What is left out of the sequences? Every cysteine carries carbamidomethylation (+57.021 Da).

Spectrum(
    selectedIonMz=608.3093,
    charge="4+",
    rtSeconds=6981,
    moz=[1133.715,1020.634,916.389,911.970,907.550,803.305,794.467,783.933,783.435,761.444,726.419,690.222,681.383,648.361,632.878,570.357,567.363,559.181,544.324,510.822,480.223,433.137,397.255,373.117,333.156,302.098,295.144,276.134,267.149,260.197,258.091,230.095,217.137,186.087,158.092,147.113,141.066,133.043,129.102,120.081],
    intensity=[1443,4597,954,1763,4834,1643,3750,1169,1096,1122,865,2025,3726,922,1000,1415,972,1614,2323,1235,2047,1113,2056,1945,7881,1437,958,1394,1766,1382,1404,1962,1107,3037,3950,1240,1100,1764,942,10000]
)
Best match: NAFFQPCDGEMIILLHFHLK (prob. 99%)
Modifications: only the fixed ones | Elemental formula: C113H168N28O28S2 | Monoisotopic mass: 2429.2024 Da | Precursor mass error: +2.3 ppm | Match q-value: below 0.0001 | Organism: Trichoplusia ni | Measured neutral mass: 2429.208 Da | Order not fixed by the main ion series: N1-A2, P6-C7, D8-E10
Fragment annotation: 120.08: Imm-F; 333.16: b3; 907.55: y7; 1020.63: y8; 158.09: a2; 794.47: y6; 681.38: y5; 186.09: b2; 544.32: y4; 397.26: y3; 480.22: b4; 690.22: int. PCDGEM; 230.10: int. PC-CO; 373.12: int. PCD; 267.15: int. FF-CO; 133.04: Imm-C(cam); 911.97: y15²⁺; 559.18: int. PCDGE; 1133.72: y9; 302.10: int. DGE; 258.09: int. PC; 276.13: int. FQ; 260.20: y2; 147.11: y1; 510.82: y8²⁺; 783.93: y13²⁺+i; 433.14: int. DGEM; 783.44: y13²⁺; 632.88: y10²⁺; 567.36: y9²⁺; 295.14: int. FF; 129.10: y1-H2O

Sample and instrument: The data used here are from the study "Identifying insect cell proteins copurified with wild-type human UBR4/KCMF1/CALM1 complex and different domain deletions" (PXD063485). The sample material stems from Trichoplusia ni. Experimental condition: strain: High Five cells; material: purified recombinant human UBR4/KCMF1/CALM1 complex with copurified insect proteins; extract: HisTrap affinity and size-exclusion purification. Enzyme used for proteolysis: trypsin. Measured on Orbitrap Exploris 480 (HCD).